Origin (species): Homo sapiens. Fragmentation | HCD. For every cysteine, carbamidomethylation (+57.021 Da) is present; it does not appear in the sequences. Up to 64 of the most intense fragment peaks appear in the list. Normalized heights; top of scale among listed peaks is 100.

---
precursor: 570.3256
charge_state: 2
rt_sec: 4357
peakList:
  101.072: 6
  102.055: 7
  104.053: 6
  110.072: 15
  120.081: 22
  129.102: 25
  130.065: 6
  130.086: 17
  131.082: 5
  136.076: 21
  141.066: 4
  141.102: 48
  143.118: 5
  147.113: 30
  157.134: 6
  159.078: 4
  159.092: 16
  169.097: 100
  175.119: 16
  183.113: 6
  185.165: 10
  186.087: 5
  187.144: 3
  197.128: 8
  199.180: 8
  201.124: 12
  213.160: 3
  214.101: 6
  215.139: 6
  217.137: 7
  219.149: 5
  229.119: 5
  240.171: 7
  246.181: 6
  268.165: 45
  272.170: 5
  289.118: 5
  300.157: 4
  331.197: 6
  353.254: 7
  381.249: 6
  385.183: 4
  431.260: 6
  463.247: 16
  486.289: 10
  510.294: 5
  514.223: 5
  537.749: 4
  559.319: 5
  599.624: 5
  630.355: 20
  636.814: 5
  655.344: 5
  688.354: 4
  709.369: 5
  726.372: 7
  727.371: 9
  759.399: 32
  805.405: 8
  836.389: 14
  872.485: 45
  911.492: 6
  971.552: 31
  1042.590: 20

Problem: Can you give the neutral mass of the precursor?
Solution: From (m/z − 1.00728) × 2 we get 1138.637 Da.

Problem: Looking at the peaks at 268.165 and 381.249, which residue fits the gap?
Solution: Subtraction gives 113.084, which matches the residue mass of leucine or isoleucine (L/I) (113.084).

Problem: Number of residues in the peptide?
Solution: 11 residues in total.

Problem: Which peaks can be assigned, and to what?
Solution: y1 +K at 147.11, y2 +V at 246.18, y4 +NA at 431.26, y5 +Q at 559.32, y6 +A at 630.36, y7 +E at 759.40, y8 +I at 872.49, y9 +V at 971.55, y10 +A at 1042.59, b2 +PA at 169.10, b3 +V at 268.17, b4 +I at 381.25, b5 +E at 510.29, y1-H2O at 129.10, y1-NH3 at 130.09, a2 at 141.10, a3 at 240.17, a4 at 353.25, VI-CO internal at 185.17, NA internal at 186.09, VI internal at 213.16, AQNA internal at 385.18, Q immonium at 101.07, E immonium at 102.06

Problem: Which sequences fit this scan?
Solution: PAVIEAQNAVK
Chance of being right: 99%

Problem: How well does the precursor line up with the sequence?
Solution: The calculated m/z equals 570.3246; accordingly, the error equals +1.8 ppm.